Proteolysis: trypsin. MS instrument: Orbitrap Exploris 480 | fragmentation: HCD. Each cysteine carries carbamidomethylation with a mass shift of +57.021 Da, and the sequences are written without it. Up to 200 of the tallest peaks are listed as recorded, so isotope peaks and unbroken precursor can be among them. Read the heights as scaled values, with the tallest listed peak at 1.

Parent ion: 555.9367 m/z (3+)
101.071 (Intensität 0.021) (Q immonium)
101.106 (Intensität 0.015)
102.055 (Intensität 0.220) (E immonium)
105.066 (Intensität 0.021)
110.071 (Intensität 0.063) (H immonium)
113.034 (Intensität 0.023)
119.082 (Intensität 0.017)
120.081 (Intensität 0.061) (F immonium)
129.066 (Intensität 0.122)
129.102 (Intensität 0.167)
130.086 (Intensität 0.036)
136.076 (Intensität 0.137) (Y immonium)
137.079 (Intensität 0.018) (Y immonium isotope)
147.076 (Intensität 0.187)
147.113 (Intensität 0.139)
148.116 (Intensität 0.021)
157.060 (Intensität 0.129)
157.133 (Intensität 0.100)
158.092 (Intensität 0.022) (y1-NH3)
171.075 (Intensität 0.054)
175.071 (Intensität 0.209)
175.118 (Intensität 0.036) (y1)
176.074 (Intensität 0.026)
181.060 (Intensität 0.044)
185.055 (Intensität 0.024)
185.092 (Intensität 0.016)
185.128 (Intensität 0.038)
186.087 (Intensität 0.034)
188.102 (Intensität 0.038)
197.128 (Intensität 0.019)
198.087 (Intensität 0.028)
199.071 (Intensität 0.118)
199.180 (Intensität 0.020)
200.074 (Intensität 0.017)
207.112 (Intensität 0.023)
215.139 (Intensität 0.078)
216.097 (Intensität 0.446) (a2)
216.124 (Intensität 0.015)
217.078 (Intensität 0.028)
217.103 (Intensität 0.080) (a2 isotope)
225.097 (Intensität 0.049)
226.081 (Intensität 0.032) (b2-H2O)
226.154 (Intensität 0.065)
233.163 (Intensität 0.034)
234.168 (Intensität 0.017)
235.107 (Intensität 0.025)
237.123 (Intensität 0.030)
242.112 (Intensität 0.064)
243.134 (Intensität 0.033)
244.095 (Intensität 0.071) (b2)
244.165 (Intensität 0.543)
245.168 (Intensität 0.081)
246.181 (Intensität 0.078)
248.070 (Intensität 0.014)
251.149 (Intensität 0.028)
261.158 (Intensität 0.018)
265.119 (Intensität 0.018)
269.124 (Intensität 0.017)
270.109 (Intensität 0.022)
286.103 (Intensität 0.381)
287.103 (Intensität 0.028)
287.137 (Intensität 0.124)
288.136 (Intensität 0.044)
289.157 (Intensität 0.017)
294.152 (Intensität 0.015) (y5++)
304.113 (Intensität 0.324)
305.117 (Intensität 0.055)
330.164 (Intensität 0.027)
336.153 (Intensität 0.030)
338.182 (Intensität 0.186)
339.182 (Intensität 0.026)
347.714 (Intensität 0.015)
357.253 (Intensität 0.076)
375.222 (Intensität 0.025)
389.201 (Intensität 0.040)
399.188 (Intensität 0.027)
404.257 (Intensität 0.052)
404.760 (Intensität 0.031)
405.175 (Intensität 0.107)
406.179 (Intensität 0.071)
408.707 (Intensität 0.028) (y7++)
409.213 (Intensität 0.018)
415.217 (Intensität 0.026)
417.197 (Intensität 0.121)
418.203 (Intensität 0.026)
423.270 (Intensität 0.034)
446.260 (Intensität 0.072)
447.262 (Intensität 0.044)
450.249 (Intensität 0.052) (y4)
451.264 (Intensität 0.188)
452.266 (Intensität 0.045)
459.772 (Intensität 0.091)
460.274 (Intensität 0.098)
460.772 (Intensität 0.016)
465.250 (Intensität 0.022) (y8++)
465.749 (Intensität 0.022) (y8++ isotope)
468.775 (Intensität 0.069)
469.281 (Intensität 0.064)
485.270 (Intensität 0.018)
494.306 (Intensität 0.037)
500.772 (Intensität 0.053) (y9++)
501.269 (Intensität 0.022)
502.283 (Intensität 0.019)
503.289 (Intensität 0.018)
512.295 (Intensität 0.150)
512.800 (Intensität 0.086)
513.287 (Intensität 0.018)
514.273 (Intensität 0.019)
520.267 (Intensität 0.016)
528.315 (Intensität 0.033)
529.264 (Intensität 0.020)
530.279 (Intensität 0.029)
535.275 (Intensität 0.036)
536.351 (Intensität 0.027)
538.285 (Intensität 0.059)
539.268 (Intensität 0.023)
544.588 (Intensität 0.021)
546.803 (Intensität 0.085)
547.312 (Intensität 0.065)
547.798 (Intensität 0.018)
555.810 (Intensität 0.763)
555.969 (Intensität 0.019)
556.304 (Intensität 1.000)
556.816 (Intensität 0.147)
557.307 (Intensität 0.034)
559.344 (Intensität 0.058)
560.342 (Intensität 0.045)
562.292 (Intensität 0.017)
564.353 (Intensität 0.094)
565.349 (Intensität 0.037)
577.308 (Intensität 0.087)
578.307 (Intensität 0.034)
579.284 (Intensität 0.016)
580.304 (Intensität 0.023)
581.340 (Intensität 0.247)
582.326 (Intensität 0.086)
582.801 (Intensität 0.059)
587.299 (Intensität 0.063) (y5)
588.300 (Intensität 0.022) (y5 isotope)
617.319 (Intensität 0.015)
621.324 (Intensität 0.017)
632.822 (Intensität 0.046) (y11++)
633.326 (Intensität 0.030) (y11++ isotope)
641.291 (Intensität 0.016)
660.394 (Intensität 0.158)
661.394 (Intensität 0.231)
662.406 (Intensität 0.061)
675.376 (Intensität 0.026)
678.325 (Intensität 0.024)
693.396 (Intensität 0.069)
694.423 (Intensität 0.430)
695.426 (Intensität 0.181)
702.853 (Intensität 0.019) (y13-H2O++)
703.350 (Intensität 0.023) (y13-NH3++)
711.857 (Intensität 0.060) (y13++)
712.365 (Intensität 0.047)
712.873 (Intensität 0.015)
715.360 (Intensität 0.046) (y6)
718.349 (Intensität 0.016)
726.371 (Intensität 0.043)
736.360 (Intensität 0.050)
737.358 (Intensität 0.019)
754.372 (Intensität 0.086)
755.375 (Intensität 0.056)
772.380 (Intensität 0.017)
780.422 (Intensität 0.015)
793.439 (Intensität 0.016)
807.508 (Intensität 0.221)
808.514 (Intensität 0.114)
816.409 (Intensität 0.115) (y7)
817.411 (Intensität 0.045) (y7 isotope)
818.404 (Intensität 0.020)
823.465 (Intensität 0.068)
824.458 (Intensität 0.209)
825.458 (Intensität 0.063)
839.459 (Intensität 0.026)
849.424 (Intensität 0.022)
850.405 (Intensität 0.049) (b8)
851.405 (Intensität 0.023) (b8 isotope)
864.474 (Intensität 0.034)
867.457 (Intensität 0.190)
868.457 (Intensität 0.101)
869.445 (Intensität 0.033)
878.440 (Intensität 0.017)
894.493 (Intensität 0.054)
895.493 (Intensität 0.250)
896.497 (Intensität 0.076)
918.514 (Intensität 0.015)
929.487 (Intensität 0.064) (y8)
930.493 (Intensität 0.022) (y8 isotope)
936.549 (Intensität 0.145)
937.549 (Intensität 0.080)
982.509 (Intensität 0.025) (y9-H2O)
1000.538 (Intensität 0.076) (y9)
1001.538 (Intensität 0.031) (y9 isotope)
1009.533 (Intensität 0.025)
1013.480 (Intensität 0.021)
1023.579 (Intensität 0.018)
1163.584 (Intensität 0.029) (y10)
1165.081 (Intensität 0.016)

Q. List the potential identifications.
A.
#1 NEGTTYALTQHGFAR, 0.99
Likely also present: SSEILSHIPK [z=2] - 147.113 y1, 175.071 b2, 244.165 y2, 304.113 b3, 417.197 b4, 494.306 y4, 530.279 b5, 581.340 y5, 694.423 y6, 754.372 b7, 807.508 y7, 867.457 b8, 936.549 y8, 1023.579 y9